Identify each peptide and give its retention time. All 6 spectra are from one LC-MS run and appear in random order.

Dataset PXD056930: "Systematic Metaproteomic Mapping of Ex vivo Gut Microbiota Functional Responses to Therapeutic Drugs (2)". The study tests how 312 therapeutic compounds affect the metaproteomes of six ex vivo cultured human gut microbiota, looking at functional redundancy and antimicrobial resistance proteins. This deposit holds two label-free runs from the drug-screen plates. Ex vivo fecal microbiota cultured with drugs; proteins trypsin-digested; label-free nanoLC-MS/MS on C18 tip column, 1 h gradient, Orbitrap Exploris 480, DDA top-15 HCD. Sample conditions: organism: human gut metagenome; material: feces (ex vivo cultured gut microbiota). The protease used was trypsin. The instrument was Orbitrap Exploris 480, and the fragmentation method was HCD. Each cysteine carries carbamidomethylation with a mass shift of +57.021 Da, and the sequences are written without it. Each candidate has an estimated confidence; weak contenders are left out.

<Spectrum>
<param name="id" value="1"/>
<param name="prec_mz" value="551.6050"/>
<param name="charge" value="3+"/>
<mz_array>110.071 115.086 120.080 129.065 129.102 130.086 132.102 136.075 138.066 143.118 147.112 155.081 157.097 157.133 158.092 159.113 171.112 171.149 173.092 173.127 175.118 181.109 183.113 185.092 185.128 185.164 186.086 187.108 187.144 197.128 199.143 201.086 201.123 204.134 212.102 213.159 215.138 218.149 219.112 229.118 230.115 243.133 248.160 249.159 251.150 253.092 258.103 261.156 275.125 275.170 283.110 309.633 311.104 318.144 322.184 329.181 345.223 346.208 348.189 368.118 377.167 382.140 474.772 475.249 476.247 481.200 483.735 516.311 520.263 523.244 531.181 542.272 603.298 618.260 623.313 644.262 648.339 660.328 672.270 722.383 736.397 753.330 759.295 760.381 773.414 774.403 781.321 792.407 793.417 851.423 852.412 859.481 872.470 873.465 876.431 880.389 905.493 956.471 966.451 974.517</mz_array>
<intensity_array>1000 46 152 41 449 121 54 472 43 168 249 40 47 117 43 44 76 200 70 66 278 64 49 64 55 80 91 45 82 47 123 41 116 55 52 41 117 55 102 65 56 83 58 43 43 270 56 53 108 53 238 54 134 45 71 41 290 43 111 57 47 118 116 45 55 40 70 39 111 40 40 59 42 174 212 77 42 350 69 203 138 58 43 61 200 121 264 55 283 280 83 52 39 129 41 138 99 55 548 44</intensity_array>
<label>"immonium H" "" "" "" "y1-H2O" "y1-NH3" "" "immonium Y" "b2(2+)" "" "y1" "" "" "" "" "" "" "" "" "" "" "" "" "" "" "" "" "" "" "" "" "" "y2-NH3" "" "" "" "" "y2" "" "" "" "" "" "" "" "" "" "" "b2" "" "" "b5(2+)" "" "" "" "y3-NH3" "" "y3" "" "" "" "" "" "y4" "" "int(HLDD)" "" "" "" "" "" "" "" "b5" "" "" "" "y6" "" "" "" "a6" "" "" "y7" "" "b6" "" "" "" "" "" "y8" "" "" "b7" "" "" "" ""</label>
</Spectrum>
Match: HHLDDYVIGQEQAK
ID confidence: 0.99
Recorded at 22.1 min

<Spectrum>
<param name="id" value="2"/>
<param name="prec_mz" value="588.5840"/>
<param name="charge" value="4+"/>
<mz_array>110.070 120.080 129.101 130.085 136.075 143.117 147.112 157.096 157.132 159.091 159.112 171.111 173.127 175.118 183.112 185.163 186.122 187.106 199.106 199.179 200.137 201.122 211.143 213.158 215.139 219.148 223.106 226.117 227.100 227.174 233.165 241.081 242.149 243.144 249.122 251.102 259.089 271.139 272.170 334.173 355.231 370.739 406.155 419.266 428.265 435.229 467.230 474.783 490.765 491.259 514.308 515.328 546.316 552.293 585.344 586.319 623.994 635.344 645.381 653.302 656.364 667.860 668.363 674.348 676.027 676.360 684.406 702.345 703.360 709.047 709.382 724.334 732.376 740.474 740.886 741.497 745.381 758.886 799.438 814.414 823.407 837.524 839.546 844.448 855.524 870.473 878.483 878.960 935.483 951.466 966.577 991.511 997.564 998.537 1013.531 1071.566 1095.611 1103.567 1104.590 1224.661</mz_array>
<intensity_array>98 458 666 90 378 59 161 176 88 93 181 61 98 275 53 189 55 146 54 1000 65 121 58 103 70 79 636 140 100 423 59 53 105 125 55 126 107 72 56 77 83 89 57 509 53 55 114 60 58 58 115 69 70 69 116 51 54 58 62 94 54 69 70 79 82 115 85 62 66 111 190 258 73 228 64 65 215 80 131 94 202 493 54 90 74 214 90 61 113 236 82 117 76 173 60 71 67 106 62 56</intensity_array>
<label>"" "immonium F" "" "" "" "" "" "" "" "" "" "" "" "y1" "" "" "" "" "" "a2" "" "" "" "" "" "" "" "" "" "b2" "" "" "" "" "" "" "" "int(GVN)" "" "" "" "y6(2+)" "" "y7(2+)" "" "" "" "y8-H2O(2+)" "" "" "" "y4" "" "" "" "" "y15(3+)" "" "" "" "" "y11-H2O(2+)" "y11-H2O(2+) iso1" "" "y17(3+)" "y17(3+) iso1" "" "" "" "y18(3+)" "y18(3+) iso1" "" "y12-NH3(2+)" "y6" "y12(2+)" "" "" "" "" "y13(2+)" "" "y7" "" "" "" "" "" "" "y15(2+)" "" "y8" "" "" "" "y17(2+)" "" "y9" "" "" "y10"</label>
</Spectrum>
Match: IIVGVNKFQQEEEPPKNLLR
ID confidence: 0.99
Recorded at 33.0 min

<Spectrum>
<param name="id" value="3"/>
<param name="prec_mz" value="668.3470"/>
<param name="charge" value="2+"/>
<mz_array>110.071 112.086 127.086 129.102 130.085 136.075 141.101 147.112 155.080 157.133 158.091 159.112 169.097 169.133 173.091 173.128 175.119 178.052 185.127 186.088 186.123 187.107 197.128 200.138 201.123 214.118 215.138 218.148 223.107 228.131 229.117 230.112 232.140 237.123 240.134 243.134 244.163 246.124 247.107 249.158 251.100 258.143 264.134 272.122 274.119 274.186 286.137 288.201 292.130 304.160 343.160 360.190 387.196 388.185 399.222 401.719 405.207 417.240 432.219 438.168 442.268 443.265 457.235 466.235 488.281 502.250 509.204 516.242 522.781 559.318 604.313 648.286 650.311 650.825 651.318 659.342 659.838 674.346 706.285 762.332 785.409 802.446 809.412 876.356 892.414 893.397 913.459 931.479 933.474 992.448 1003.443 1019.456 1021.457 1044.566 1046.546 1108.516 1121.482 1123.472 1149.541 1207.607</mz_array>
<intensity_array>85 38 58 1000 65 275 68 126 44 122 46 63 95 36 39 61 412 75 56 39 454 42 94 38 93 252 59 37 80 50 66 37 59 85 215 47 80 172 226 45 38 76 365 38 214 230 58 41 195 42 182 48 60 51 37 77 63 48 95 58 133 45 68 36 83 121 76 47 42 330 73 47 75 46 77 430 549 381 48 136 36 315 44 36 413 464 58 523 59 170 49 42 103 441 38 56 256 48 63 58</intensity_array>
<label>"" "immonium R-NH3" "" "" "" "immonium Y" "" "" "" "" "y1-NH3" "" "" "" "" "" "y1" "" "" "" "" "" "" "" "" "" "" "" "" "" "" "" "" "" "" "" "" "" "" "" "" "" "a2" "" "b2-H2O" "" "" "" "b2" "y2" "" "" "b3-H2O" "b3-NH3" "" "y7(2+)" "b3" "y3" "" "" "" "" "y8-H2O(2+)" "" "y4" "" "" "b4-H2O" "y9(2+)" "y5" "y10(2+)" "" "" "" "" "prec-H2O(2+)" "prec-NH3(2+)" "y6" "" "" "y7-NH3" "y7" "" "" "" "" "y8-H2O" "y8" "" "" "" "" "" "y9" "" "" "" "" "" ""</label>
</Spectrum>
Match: QYIEKDAALER
ID confidence: 0.99
Recorded at 18.0 min

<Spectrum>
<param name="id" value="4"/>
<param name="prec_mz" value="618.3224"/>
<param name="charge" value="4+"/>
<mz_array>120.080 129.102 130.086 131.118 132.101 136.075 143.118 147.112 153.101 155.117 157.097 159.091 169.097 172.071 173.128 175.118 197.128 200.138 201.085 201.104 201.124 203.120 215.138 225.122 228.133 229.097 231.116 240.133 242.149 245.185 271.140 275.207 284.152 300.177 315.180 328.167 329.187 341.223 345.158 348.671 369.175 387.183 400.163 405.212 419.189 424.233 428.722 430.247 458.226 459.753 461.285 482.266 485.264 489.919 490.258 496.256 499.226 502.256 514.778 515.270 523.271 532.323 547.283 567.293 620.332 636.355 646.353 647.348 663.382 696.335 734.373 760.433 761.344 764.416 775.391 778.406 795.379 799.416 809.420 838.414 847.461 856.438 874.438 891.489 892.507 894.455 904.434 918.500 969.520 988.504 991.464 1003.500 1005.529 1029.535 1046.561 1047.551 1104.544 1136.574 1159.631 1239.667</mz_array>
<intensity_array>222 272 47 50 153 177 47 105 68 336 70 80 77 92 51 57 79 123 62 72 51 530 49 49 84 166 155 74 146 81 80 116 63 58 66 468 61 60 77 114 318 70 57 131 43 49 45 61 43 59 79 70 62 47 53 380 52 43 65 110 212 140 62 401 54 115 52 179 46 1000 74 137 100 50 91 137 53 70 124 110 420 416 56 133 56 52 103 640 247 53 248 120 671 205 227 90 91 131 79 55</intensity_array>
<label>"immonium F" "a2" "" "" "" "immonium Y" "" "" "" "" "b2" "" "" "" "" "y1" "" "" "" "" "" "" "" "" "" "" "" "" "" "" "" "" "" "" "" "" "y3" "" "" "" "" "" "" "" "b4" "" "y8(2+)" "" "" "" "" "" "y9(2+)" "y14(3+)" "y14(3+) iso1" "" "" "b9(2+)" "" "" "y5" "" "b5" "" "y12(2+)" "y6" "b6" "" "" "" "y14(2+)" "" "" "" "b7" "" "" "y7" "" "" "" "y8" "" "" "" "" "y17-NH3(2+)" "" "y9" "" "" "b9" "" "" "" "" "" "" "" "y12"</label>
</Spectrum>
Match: VGFDKVEIDPMGNVLGYIGHGPR
ID confidence: 0.99
Recorded at 49.9 min

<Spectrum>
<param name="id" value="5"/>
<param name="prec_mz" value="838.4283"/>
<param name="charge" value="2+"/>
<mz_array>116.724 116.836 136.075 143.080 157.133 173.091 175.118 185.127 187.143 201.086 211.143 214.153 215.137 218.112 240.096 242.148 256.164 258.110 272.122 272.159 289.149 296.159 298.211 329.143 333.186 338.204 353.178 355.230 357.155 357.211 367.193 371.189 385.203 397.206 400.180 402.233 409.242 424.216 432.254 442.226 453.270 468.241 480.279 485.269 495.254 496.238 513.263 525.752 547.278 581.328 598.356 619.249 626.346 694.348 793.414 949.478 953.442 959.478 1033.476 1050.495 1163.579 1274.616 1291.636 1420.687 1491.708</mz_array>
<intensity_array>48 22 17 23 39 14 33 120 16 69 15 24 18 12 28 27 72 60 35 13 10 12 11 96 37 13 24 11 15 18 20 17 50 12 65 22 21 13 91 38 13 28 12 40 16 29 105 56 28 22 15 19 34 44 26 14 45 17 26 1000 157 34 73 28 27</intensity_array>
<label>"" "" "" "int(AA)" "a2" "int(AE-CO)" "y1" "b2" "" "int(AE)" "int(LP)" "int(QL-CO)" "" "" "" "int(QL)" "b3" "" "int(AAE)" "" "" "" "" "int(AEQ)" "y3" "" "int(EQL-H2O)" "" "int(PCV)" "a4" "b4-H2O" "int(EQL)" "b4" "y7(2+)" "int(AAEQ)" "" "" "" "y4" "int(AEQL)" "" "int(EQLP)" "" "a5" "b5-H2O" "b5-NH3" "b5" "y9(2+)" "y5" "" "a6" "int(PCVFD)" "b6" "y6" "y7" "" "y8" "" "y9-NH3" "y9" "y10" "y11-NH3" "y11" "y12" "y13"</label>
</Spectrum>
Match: IAAEQLPCVFDVSAR
ID confidence: 0.99
Recorded at 42.6 min

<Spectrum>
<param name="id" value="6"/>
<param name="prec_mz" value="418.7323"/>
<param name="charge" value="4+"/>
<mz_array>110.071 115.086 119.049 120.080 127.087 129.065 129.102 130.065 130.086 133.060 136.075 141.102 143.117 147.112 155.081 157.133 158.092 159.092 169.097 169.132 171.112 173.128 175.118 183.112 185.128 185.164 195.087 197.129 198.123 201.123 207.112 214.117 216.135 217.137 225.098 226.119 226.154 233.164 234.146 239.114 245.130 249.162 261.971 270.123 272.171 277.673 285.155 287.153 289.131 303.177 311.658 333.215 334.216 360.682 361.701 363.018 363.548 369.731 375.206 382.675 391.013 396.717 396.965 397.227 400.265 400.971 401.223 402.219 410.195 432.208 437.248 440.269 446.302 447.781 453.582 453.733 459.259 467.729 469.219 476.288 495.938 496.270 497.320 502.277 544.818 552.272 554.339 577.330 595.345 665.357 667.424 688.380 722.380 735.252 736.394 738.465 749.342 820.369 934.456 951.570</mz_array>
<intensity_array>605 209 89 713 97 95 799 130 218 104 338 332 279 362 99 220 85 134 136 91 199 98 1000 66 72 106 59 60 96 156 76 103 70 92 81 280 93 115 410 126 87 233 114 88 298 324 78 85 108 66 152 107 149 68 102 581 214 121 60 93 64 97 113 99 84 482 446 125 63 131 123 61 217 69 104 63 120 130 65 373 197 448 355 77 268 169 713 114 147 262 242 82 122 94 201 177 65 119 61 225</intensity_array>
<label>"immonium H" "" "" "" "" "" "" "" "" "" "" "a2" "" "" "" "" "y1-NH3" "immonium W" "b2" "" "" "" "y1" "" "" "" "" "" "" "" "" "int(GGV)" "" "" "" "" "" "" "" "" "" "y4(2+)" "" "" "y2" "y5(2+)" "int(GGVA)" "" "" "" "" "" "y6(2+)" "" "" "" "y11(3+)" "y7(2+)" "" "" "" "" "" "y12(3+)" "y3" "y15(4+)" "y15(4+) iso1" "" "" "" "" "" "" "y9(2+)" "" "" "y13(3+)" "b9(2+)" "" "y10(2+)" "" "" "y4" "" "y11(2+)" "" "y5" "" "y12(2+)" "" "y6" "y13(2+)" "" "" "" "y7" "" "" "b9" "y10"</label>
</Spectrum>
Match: APQWTHGGVALGPKPR
ID confidence: 0.99
Recorded at 23.7 min